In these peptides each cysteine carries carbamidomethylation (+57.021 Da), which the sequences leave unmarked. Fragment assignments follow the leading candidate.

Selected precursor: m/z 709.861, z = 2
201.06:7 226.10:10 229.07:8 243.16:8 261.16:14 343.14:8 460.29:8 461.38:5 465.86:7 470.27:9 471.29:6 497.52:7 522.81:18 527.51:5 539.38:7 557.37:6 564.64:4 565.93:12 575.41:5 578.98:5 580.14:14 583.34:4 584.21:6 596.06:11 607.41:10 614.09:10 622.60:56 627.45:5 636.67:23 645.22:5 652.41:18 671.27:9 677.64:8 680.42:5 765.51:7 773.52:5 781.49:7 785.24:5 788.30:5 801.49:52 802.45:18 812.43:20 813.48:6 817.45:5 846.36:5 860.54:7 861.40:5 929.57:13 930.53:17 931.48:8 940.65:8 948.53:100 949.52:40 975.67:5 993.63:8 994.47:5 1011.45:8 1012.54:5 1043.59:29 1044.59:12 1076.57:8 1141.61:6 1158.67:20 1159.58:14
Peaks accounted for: 261.16 y2+ +IE, 607.41 y5+ +KAF, 948.53 y8+ +PED, 1076.57 y9+ +K, 596.06 y10++ +N, 652.41 y11++ +I, 229.07 b2+ +DI, 343.14 b3+ +N, 812.43 b7+, 940.65 b8+ +K, 1011.45 b9+ +A, 1158.67 b10+ +F, 580.14 b10++, 636.67 b11++ +I, 243.16 y2-H2O+, 930.53 y8-H2O+, 680.42 b6-NH3+, 993.63 b9-H2O+, 1141.61 b10-NH3+, 813.48 b7+ isotope, 949.52 y8+ isotope, 1012.54 b9+ isotope, 1159.58 b10+ isotope
Best match: DINKPEDKAFIE
Probability: 99%
Modifications: none
Chemical formula: C63H99N15O22
Calculated mass: 1417.7089 Da
Intensity explained: 48%
Backbone bonds with an ion: 9 of 11
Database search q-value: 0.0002
From protein: Elongation factor 1-gamma (tef3, P40921)
Taxon: Schizosaccharomyces pombe
Measured neutral mass: 1417.707 Da

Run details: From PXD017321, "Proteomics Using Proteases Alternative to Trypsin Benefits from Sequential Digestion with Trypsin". The biological source of the sample is Schizosaccharomyces pombe OY26. Experimental condition: strain: oy26; material: whole cell lysate; extract: in-gel digest with AspN. Protease: Asp-N. Mass spectrometer LTQ Orbitrap Elite, fragmentation CID. Low-resolution MS/MS; allow 0.5 m/z on fragment masses.